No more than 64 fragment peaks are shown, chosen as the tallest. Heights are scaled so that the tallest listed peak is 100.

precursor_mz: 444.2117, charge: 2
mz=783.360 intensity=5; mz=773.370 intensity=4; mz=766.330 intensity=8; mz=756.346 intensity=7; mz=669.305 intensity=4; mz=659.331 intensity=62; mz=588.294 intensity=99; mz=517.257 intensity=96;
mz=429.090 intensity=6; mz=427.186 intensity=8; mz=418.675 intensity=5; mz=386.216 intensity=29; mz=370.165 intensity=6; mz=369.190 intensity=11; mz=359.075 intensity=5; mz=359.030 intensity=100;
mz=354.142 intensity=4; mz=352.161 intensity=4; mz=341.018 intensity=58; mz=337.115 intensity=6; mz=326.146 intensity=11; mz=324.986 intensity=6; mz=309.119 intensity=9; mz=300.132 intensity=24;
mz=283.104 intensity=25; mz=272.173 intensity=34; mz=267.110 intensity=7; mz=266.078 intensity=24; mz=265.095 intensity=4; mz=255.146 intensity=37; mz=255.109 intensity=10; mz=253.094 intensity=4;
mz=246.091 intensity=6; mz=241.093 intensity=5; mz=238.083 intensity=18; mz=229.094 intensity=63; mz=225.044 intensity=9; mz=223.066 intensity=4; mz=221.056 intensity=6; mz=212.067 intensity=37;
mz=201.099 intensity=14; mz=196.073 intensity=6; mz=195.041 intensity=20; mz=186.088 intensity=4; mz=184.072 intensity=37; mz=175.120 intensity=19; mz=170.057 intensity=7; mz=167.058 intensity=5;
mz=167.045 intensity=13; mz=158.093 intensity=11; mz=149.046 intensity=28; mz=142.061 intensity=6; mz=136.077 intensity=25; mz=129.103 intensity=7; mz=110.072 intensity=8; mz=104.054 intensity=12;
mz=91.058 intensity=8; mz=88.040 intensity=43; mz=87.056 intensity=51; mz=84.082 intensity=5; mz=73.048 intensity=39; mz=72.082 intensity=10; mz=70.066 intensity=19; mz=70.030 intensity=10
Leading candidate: NNAAMNPR
Confidence in the match: almost certain, 99%
Next best: none in contention
Modified residues: none | Monoisotopic mass: 886.4079 Da | Backbone bonds with an ion: 7 of 7 | Protein match: non-chaperonin molecular chaperone ATPase (FUG_LOCUS257980, A0A2H3GBU1) | Organism: Gibberella zeae | Order not fixed by the main ion series: none
Interpreted peaks: 70.066 imm. P; 87.056 a1; 104.054 imm. M; 158.093 y1-NH3; 175.120 y1; 186.088 internal NA; 201.099 a2; 212.067 b2-NH3; 229.094 b2; 246.091 internal MN; 255.146 y2-NH3; 272.173 y2; 283.104 b3-NH3; 300.132 b3; 354.142 b4-NH3; 369.190 y3-NH3; 386.216 y3; 517.257 y4; 588.294 y5; 659.331 y6; 756.346 y7-NH3; 773.370 y7

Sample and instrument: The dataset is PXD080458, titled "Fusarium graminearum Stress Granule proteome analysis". The origin of the sample is Fusarium graminearum. The study characterises heat shock-induced stress granule-like structures in the wheat pathogen Fusarium graminearum, using purification followed by RNA-seq and proteomics. Proteins in the stress granule-enriched fraction were compared with whole-cell lysate under heat shock to find putative stress granule components, such as the mRNA export factor FgYra1. Sample conditions: extract: stress granule-enriched fraction. Proteins were digested with trypsin. Run on Q Exactive.